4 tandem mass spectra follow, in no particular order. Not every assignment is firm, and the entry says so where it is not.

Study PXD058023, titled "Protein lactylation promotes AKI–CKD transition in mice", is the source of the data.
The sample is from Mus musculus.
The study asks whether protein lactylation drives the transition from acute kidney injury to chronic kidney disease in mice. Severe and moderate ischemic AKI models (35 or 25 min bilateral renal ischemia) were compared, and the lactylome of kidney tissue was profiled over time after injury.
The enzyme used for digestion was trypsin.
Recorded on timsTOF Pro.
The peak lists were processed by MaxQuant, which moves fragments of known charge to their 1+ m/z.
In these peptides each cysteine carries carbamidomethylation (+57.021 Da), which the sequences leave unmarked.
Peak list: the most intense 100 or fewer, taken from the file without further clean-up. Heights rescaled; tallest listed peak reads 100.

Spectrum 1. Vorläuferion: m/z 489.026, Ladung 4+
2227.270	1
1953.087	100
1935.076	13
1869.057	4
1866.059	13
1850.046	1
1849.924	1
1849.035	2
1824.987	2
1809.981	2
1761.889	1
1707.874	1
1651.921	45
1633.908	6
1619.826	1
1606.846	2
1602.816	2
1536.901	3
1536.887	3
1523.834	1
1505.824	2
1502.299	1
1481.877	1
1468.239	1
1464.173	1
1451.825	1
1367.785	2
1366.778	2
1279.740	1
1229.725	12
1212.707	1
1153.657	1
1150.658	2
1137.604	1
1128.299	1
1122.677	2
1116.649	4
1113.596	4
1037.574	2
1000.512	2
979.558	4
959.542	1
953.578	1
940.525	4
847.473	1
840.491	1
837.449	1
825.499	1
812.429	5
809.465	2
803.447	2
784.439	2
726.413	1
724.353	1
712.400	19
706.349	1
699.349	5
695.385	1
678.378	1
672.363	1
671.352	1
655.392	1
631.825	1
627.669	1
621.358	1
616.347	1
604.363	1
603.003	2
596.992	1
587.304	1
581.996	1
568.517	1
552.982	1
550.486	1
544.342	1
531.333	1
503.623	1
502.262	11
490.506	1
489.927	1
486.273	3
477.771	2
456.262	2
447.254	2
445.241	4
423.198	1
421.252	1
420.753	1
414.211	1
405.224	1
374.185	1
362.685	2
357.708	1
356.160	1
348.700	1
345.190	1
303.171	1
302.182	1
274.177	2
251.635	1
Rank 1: SK[hydroxyisobutyryl]N[Deamidated]GIHLYLKPLGPGSGK, probability 90%
Modifications: hydroxyisobutyrylation on K2 and deamidation on N3 | Source protein: Cytochrome P450 4B1 (Cyp4b1, Q64462) | Order not fixed by the main ion series: G4-I5, P11-L12, G15-G17
Peak assignments: y5+ (445.241); y6+ (502.262); y6++ (251.635); y8+ (712.400); y9+ (840.491); y9++ (420.753); y10+ (953.578); y11+ (1116.649); y12+ (1229.725); y13+ (1366.778); y13+++ (456.262); y15+ (1536.887); y16+ (1651.921); y17+ (1866.059); b5+ (587.304); b6+ (724.353); b6++ (362.685); b7+ (837.449); b8+ (1000.512); b9+ (1113.596); b10++ (621.358); b12+ (1451.825); b12++ (726.413); b13+++ (503.623); b14++ (803.447); b17+++ (603.003); y8-NH3+ (695.385); y12-NH3+ (1212.707); y16-H2O+ (1633.908); y17-NH3+ (1849.035); b6-H2O+ (706.349); a2+ (274.177); parent+ (1953.087); int. HLY (414.211); int. N[Deamidated]GIH (423.198); y9++ isotope (421.252); y13+ isotope (1367.785); y17-NH3+ isotope (1850.046)

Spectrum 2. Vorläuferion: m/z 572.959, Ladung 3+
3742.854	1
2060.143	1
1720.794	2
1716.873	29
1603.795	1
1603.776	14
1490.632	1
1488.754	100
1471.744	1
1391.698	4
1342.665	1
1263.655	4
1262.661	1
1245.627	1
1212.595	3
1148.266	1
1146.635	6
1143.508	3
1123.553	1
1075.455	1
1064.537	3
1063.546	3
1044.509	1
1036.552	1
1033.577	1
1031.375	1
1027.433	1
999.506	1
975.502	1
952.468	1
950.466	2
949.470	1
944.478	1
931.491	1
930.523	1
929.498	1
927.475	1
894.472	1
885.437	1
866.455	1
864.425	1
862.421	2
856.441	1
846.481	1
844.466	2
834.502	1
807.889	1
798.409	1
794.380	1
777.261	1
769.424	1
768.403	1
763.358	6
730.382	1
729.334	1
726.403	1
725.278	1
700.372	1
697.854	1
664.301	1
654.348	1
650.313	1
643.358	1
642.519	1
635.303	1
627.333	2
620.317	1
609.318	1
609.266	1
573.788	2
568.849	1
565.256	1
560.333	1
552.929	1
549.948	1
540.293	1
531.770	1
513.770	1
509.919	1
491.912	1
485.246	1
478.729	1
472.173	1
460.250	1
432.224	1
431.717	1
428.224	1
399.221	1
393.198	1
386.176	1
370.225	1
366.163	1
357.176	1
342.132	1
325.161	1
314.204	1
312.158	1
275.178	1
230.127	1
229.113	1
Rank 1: IDPEK[Lactyl]LSVNSHFMK, probability 40%
Peak assignments: y5++ (325.161); y6+ (763.358); y7+ (862.421); y7++ (431.717); y8+ (949.470); y9++ (531.770); y10+ (1262.661); y11+ (1391.698); y12+ (1488.754); y13+ (1603.776); b6+ (768.403); b7++ (428.224); y9-H2O+ (1044.509); y10-NH3+ (1245.627); y12-NH3+ (1471.744); int. PEK[Lactyl]LS (627.333); int. PEK[Lactyl]LSV (726.403)

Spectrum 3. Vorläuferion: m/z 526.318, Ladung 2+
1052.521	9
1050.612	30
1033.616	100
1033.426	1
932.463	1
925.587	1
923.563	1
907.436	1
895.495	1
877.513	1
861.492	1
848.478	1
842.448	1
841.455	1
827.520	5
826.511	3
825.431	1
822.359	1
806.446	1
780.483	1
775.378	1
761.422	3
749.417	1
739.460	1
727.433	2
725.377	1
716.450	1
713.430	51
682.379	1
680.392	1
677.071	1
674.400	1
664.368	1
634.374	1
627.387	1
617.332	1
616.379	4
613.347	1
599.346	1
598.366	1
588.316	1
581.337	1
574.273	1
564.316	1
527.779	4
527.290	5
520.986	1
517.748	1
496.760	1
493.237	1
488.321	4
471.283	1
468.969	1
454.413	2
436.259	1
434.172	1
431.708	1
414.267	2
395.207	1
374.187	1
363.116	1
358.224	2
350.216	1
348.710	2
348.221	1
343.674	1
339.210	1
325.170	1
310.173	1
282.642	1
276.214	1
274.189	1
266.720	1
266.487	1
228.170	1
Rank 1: QPLPQK[hydroxyisobutyryl]VR, probability 85%
Modifications: hydroxyisobutyrylation on K6 | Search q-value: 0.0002 | Source protein: Ketohexokinase (Khk, P97328) | Order not fixed by the main ion series: none
Peak assignments: y2+ (274.189); y3+ (488.321); y4+ (616.379); y5+ (713.430); y6+ (826.511); y7+ (923.563); b4+ (436.259); b5+ (564.316); b7+ (877.513); y3-NH3+ (471.283); y4-H2O+ (598.366); y4-NH3+ (599.346); y5-NH3++ (348.710); b6-NH3+ (761.422)

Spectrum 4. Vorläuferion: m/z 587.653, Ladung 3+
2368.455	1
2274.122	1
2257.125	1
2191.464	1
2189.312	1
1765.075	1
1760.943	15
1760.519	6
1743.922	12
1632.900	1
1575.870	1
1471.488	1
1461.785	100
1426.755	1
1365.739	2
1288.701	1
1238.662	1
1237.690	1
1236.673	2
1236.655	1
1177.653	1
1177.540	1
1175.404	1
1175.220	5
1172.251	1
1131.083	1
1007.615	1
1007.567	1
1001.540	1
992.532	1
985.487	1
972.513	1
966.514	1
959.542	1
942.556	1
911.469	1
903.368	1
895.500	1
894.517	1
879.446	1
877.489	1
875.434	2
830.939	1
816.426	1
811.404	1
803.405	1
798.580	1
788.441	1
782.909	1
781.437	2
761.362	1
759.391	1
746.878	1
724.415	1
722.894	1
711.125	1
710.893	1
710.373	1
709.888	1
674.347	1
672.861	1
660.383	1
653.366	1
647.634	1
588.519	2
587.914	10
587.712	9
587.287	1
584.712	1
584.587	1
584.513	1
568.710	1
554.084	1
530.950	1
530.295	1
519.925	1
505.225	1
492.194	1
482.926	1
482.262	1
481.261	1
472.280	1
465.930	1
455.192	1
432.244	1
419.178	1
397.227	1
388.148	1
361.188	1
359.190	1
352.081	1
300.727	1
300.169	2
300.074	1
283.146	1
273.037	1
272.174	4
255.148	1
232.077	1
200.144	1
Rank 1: WLPQNDLLGHPK[hydroxyisobutyryl]TR, probability 35%
Peak assignments: y5+ (724.415); y6+ (781.437); y7+ (894.517); y10+ (1236.673); y12+ (1461.785); b2+ (300.169); b3+ (397.227); y7-NH3+ (877.489); a2+ (272.174); parent+ (1760.943); int. PQND (455.192)